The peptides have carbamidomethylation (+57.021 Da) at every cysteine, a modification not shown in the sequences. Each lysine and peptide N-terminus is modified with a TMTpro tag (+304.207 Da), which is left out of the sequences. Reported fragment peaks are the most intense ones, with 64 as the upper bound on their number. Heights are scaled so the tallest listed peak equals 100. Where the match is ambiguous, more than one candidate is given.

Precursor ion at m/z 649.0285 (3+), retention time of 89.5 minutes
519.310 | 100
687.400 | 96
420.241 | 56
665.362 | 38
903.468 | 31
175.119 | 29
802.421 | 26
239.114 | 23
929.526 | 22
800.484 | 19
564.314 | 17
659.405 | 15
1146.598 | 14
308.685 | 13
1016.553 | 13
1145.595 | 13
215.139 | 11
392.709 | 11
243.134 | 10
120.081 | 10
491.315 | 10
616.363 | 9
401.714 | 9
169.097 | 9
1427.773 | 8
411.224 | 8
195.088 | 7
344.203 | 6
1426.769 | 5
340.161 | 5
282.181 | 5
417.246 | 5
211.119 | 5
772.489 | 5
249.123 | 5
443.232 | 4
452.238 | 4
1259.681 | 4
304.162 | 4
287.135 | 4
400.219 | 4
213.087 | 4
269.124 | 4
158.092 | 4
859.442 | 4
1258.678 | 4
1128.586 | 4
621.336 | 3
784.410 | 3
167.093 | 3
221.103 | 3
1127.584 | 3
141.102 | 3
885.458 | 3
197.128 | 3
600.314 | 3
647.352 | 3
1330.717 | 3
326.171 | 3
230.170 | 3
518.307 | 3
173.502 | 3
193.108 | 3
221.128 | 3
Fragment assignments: b2 at 519.310, b4 at 687.400, b1 at 420.241, y5 at 665.362, y7 at 903.468, y1 at 175.119, y6 at 802.421, internal TH at 239.114, b6 at 929.526, b5 at 800.484, y4 at 564.314, a4 at 659.405, y9+i at 1146.598, y8 at 1016.553, y9 at 1145.595, internal IT at 215.139, y6-18^2 at 392.709, internal IE at 243.134, imm. F at 120.081, a2 at 491.315, b3 at 616.363, y6^2 at 401.714, internal PA at 169.097, y12+i at 1427.773, internal PAIE at 411.224, y12 at 1426.769, internal THT at 340.161, internal PAI at 282.181, y3 at 417.246, internal TH-28 at 211.119, a5 at 772.489, internal TF at 249.123, y7-18^2 at 443.232, y7^2 at 452.238, y10+i at 1259.681, y2 at 304.162, y2-17 at 287.135, y3-17 at 400.219, y1-17 at 158.092, y10 at 1258.678, y9-18+i at 1128.586, y10-17^2 at 621.336, y6-18 at 784.410, internal TH-18 at 221.103, y9-18 at 1127.584, internal PA-28 at 141.102, y7-18 at 885.458, internal VP at 197.128, y5-18 at 647.352, internal TF-28 at 221.128
Candidate: DVPAIEITHTFLER
Confidence: 99%
Calculated monoisotopic mass: 1944.0641 Da | Precursor mass error: -0.2 ppm | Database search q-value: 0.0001 | Observed mass: 1944.064 Da

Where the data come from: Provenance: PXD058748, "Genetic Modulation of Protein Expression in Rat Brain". The sample was obtained from Rattus norvegicus. Experimental condition: material: whole brain. Enzyme: trypsin. Tandem mass spectra were obtained on Orbitrap Fusion by means of HCD fragmentation.